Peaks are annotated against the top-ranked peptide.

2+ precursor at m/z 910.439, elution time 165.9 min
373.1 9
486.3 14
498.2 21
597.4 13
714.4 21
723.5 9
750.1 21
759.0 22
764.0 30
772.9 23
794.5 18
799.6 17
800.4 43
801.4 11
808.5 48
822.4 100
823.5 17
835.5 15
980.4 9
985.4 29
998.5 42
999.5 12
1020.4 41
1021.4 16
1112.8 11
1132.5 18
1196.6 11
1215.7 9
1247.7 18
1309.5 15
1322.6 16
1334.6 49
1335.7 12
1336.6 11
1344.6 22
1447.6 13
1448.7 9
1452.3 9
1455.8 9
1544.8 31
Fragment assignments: nothing assigned
Top candidate: unknown

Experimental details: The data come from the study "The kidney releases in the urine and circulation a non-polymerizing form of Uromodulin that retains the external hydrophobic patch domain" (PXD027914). The sample originates from Homo sapiens. Conditions of this sample: method: Orbitrap Fusion Lumos, chymotrypsin digest, CID. Proteins were subjected to digestion with chymotrypsin. Fragmentation: CID. Fragment tolerance: 0.5 m/z.